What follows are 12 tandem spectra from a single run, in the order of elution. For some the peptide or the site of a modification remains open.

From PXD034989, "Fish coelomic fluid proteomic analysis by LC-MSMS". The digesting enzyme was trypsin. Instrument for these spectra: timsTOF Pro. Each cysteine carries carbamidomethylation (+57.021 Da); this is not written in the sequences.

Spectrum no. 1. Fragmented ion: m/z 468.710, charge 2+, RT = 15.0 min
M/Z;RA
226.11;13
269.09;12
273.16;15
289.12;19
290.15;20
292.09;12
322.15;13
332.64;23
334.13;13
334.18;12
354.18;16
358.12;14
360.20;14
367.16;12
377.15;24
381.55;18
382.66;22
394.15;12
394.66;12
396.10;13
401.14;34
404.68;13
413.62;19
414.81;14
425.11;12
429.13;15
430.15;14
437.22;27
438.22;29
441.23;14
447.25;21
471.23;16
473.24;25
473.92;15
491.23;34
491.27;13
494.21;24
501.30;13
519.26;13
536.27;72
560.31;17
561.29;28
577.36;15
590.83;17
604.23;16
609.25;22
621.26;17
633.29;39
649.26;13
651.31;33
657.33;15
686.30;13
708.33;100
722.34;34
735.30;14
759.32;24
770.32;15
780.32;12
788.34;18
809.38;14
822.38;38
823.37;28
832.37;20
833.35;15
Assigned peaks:
- 290.15: y2
- 437.22: y3
- 536.27: y4
- 651.31: y5
- 708.33: y6
- 822.38: y7
- 401.14: b4
- 519.26: y4-NH3
- 633.29: y5-H2O
- 269.09: b3-NH3
Proposed sequence: NNGDVFDR
Reliability: confident, 99%
PTMs: none

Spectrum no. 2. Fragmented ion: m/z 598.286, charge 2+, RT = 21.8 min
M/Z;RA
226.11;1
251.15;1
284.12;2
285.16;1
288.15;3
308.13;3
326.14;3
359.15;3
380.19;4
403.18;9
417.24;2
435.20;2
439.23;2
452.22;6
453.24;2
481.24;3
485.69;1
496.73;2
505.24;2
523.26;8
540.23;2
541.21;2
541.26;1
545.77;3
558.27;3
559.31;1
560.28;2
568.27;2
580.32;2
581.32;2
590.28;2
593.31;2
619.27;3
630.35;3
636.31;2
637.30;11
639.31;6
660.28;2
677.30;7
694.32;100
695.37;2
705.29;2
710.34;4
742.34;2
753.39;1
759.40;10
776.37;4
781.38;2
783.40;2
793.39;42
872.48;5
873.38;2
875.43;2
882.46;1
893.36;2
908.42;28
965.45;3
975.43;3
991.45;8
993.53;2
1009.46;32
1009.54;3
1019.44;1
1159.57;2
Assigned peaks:
- 452.22: y3
- 523.26: y4
- 637.30: y5
- 694.32: y6
- 793.39: y7
- 908.42: y8
- 1009.46: y9
- 505.24: y9^2
- 288.15: b3
- 403.18: b4
- 435.20: y3-NH3
- 677.30: y6-NH3
- 776.37: y7-NH3
- 991.45: y9-H2O
- 545.77: y10-H2O^2
- 541.26: b6-H2O
Proposed sequence: SVTDVGNAYNR
Reliability: confident, 99%
PTMs: none

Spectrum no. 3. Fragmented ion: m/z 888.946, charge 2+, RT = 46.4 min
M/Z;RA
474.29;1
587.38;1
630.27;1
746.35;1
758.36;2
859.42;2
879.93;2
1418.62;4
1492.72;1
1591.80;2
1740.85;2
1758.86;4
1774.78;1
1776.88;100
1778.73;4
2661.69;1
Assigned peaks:
- 474.29: y4
- 587.38: y5
- 1591.80: y14
- 630.27: b6
- 758.36: b7
- 859.42: b8
- 1418.62: b13
- 879.93: precursor-H2O^2
- 1776.88: precursor
Proposed sequence: GQTDDLKTDSEIDLVK
Reliability: fairly confident, 90%
PTMs: none

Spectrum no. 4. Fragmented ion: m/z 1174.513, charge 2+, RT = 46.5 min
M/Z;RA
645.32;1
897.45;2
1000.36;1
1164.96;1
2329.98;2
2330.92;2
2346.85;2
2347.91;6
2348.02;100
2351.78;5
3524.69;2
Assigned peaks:
- 897.45: y8
- 2348.02: precursor
Proposed sequence: FQGPTCEICPTCPGVCTVHK
Reliability: tentative, 60%
Not ruled out: another sequence or form [tentative, 40%]

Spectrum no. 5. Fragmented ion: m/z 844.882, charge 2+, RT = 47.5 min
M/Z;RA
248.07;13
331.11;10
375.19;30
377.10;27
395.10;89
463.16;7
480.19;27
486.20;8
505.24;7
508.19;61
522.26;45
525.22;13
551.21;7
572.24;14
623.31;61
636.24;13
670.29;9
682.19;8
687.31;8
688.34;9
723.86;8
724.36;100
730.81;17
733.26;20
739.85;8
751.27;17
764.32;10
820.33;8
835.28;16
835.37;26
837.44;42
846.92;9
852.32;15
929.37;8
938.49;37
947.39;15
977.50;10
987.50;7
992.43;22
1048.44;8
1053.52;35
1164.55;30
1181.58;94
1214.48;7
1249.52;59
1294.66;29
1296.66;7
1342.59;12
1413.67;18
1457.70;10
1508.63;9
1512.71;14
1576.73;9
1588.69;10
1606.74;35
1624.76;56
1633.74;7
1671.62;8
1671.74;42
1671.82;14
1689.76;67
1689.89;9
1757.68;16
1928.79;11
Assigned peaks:
- 375.19: y3
- 522.26: y4
- 623.31: y5
- 724.36: y6
- 837.44: y7
- 938.49: y8
- 1053.52: y9
- 1181.58: y10
- 1294.66: y11
- 248.07: b2
- 395.10: b3
- 508.19: b4
- 636.24: b5
- 751.27: b6
- 852.32: b7
- 505.24: y4-NH3
- 1164.55: y10-NH3
- 331.11: b3-CH4SO
- 377.10: b3-H2O
- 733.26: b6-H2O
- 835.28: b7-NH3
- 947.39: b8-H2O
- 1048.44: b9-H2O
- 480.19: a4
Proposed sequence: CSM[+15.9949]IQDTITTFNNK
Reliability: confident, 99%
PTMs: oxidation on M3
Source protein: Vitellogenin-like (LOC113039913, A0A6P6J7D4)

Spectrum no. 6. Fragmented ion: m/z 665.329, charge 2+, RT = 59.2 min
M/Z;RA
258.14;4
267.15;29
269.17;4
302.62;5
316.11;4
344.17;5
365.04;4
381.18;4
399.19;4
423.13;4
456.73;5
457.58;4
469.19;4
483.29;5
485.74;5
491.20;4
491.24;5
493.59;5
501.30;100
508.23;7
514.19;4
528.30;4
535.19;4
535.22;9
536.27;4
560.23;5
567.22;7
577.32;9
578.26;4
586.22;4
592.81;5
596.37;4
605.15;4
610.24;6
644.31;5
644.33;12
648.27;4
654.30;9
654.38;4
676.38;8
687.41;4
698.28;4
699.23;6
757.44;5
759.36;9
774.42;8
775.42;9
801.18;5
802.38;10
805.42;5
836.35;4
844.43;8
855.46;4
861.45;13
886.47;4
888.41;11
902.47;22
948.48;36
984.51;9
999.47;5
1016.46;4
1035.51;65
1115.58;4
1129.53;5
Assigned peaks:
- 501.30: y5
- 774.42: y7
- 861.45: y8
- 948.48: y9
- 1035.51: y10
- 483.29: y5-H2O
- 267.15: a2
- 258.14: internal GIS
Proposed sequence: FFSSSCIPGISK
Reliability: fairly confident, 90%
PTMs: only the fixed ones

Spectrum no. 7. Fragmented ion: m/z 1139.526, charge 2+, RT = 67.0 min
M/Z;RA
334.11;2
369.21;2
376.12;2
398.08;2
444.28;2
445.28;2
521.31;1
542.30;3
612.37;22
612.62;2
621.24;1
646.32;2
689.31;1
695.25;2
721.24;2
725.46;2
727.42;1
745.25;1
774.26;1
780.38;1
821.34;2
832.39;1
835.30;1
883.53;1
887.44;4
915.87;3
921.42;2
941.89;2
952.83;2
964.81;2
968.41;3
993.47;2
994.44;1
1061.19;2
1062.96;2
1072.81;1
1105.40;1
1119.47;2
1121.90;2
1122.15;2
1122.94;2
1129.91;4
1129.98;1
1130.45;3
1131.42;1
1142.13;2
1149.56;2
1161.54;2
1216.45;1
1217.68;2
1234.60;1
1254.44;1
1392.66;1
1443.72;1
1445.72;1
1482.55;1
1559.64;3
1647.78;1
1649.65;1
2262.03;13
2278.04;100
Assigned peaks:
- 444.28: y4
- 612.37: y6
- 725.46: y7
- 883.53: y9
- 1443.72: y14
- 835.30: b7
- 1482.55: b13
- 1105.40: b10-NH3
- 1649.65: b15-NH3
- 2278.04: precursor
Proposed sequence: VNCNMDTGETCISAIPASIPK
Reliability: fairly confident, 90%
PTMs: only the fixed ones

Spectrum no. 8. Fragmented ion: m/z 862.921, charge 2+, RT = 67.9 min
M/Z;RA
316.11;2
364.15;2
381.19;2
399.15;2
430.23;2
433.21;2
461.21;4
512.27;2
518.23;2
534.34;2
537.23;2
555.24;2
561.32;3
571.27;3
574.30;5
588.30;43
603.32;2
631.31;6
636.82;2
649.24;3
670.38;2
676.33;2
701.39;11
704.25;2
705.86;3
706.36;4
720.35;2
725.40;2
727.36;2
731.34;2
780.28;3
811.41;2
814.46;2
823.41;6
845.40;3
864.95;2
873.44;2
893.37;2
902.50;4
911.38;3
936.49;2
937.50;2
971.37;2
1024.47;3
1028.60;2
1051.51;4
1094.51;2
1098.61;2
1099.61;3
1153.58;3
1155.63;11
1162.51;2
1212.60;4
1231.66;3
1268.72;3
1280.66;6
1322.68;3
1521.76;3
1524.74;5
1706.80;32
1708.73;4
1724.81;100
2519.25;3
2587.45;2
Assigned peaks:
- 588.30: y5
- 701.39: y6
- 814.46: y7
- 1028.60: y9
- 364.15: b3
- 911.38: b8
- 1024.47: b9
- 571.27: y5-NH3
- 780.28: b7-H2O
- 893.37: b8-H2O
Proposed sequence: FESMSDTLLIPSEQK
Reliability: fairly confident, 90%
PTMs: none
Source protein: Apolipoprotein B-100 isoform X1 (apobb.2, A0A6P6NSP7)

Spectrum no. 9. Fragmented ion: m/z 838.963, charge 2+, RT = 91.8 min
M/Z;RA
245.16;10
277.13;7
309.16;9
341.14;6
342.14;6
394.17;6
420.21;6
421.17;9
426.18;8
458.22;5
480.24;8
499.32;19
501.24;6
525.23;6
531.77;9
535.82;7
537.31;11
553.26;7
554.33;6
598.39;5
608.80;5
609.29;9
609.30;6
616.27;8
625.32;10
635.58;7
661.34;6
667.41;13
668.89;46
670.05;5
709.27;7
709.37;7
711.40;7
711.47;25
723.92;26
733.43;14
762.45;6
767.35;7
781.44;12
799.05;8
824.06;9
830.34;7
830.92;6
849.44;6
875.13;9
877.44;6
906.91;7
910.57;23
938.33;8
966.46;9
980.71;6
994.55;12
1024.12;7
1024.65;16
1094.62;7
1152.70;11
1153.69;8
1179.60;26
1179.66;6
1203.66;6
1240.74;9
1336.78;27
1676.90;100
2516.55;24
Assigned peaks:
- 499.32: y5
- 598.39: y6
- 711.47: y7
- 910.57: y9
- 1152.70: y11
- 1336.78: y13
- 668.89: y13^2
- 781.44: y15^2
- 341.14: b3
- 525.23: b5
- 767.35: b7
- 966.46: b9
- 723.92: y14-H2O^2
- 421.17: b4-NH3
- 1676.90: precursor
Proposed sequence: DPQPSELAQLVAALPK
Reliability: fairly confident, 90%
PTMs: none

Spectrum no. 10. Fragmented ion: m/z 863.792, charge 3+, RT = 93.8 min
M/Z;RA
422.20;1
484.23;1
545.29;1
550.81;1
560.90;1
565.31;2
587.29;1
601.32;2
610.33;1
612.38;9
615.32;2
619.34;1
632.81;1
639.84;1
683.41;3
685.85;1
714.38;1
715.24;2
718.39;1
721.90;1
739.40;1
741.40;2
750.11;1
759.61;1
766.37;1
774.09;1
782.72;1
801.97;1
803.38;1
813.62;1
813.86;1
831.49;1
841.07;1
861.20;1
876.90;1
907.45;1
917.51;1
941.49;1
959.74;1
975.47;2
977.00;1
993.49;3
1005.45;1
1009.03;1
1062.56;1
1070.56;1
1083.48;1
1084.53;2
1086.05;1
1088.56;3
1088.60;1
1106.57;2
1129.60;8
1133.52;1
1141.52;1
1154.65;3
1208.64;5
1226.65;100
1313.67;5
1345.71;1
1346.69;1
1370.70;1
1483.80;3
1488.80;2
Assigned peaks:
- 612.38: y5
- 683.41: y6
- 917.51: y8
- 1129.60: y10
- 565.31: y10^2
- 1226.65: y11
- 1313.67: y12
- 1370.70: y13
- 685.85: y13^2
- 1483.80: y14
- 619.34: b6
- 993.49: b10
- 1106.57: b11
- 1208.64: y11-H2O
- 941.49: y18-H2O^2
- 977.00: y19-H2O^2
- 975.47: b10-H2O
- 1088.56: b11-H2O
- 1345.71: b14-H2O
Proposed sequence: LLSGFTADTSLLGSPPDSFAPLVQR
Reliability: fairly confident, 90%
PTMs: none

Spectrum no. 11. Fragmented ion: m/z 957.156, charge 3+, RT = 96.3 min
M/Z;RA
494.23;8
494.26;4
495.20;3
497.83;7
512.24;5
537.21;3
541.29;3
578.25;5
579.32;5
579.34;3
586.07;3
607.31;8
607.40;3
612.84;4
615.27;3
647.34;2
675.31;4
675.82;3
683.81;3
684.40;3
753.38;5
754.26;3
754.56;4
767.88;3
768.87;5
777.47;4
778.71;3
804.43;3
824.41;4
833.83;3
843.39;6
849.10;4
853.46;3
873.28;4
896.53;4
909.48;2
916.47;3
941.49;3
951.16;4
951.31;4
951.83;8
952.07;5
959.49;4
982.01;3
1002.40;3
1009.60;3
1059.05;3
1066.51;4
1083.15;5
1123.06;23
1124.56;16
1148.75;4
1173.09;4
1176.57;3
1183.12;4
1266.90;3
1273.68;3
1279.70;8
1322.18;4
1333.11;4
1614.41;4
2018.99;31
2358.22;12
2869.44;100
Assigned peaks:
- 675.31: y11^2
- 767.88: y13^2
- 824.41: y14^2
- 916.47: y16^2
- 1059.05: y19^2
- 1123.06: y20^2
- 2358.22: y21
- 1322.18: y23^2
- 512.24: b4
- 753.38: b6
- 909.48: b8
- 494.23: b4-H2O
- 607.31: b5-H2O
- 951.16: precursor-H2O^3
- 2869.44: precursor
Proposed sequence: EPVWIQVGEALLGKPVSCQLETEMR
Reliability: fairly confident, 90%
PTMs: only the fixed ones
Source protein: Complement C4-B isoform X1 (c4b, A0A6P6R371)

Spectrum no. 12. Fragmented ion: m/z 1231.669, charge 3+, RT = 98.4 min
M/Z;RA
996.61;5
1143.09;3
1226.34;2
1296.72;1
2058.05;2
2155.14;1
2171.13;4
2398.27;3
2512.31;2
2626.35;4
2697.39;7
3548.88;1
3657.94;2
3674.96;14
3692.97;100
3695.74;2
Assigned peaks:
- 996.61: y9
- 2058.05: b18
- 2171.13: b19
- 1143.09: b20^2
- 2398.27: b21
- 2512.31: b22
- 2626.35: b23
- 2697.39: b24
- 3692.97: precursor
Proposed sequence: GSLQYEFSTEILHTPIQLININNAPAQIVEVLK
Reliability: fairly confident, 90%
PTMs: none
Source protein: Vitellogenin-like (LOC113039913, A0A6P6J7D4)